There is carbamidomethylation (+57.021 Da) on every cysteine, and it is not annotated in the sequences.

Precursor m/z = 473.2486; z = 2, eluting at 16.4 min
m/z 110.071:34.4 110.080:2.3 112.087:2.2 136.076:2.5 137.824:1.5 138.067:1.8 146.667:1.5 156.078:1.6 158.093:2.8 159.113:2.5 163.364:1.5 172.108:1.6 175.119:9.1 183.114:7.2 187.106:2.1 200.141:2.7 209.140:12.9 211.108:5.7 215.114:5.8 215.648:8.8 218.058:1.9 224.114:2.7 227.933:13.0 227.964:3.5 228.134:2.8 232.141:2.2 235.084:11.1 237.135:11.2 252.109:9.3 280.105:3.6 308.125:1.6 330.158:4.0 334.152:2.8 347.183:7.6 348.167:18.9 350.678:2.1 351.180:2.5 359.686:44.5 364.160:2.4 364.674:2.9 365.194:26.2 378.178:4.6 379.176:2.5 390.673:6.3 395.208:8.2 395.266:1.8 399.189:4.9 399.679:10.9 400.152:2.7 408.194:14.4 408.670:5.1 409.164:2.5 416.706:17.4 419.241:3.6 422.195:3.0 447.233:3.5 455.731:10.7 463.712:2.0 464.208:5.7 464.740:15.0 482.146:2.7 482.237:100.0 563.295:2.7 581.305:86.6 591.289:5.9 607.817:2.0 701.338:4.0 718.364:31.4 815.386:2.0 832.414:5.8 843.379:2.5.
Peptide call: LNHVSYGR
How sure: 0.99
Other candidates: none in contention
Modified residues: none | Molecular formula: C41H64N14O12 | Monoisotopic mass: 944.4828 Da | Precursor error: -0.2 ppm | Share of listed intensity explained: 78% | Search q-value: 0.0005 | Specificity: one end was not made by the enzyme
Fragment annotation:
| m/z | ion |
|---|---|
| 110.071 | H immonium |
| 112.087 | R-NH3 immonium |
| 136.076 | Y immonium |
| 158.093 | y1-NH3 |
| 159.113 | internal VS-CO |
| 175.119 | y1 |
| 187.106 | internal VS |
| 200.141 | a2 |
| 209.140 | internal HV-CO |
| 211.108 | b2-NH3 |
| 215.114 | y2-NH3 |
| 224.114 | internal NH-CO |
| 228.134 | b2 |
| 232.141 | y2 |
| 237.135 | internal HV |
| 252.109 | internal NH |
| 308.125 | internal SYG |
| 347.183 | b3-H2O |
| 348.167 | b3-NH3 |
| 350.678 | y6-H2O(2+) |
| 351.180 | internal NHV |
| 359.686 | y6(2+) |
| 365.194 | b3 |
| 378.178 | y3-NH3 |
| 395.208 | y3 |
| 408.194 | y7-NH3(2+) |
| 416.706 | y7(2+) |
| 447.233 | b4-NH3 |
| 464.740 | p-NH3(2+) |
| 482.237 | y4 |
| 563.295 | y5-H2O |
| 581.305 | y5 |
| 701.338 | y6-NH3 |
| 718.364 | y6 |
| 815.386 | y7-NH3 |
| 832.414 | y7 |

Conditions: Species in the dataset: Mus musculus and Heterocephalus glaber. Recorded for this sample: extract: in-gel tryptic digest. Protein digestion was performed with trypsin. MS/MS on Orbitrap Exploris 480, fragmentation by HCD.